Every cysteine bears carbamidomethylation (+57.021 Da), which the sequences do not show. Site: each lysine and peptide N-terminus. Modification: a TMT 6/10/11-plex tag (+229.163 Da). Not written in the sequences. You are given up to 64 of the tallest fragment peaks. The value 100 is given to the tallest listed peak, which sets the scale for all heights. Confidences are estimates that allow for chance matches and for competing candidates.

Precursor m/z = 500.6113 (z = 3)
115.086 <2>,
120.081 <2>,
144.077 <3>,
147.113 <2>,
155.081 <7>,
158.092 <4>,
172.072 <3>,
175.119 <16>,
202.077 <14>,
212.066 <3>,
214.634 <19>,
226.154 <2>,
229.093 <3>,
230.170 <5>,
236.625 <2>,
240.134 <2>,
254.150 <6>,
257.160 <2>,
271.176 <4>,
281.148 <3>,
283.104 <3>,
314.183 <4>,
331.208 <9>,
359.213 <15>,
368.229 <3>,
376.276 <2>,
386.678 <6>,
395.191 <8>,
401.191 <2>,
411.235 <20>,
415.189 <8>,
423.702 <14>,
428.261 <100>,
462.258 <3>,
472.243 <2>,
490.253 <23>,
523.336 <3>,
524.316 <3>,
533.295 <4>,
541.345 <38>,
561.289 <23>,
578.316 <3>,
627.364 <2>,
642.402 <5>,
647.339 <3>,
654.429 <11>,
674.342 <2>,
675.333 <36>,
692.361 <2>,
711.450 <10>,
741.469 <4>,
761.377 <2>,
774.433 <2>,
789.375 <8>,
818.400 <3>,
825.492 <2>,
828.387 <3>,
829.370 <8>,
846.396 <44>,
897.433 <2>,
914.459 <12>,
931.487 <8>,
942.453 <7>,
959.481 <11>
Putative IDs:
1) EMANNGLIPGVR | high
Modifications: only the fixed ones
Molecular formula: C61[13C]4H111N18[15N]O19S
Calculated mass: 1498.8129 Da
Precursor mass error: -0.5 ppm
Matched intensity: 80%
Bonds covered: 10 of 11
Protein match: Small ribosomal subunit protein uS14 (rpsN, A0A0N0IVA5)
Protein positions: 74-85
Observed mass: 1498.812 Da
Residues whose order the peaks leave open: G10-V11
Peak annotations:
- internal NG-CO, 144.077
- internal PG, 155.081
- y1-NH3, 158.092
- internal NG, 172.072
- y1, 175.119
- y4^2+, 214.634
- internal NN, 229.093
- tag ion, 230.170
- internal PGV, 254.150
- y2-NH3, 257.160
- y5^2+, 271.176
- y3-NH3, 314.183
- y3, 331.208
- b1, 359.213
- y4-NH3, 411.235
- y4, 428.261
- a2, 462.258
- b2-H2O, 472.243
- b2, 490.253
- y5-NH3, 524.316
- a3, 533.295
- y5, 541.345
- b3, 561.289
- a4, 647.339
- y6, 654.429
- b4, 675.333
- y7, 711.450
- a5, 761.377
- b5, 789.375
- a6, 818.400
- y8, 825.492
- b6-H2O, 828.387
- b6-NH3, 829.370
- b6, 846.396
- a7, 931.487
- b7-NH3, 942.453
- b7, 959.481

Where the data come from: The sample originates from Chryseobacterium sp. P567. Sample details: strain: WX1; material: cells; time: 24 h; medium: doxycycline degradation medium. Digestion was done with trypsin. How were the spectra acquired? On Orbitrap Exploris 480, using HCD.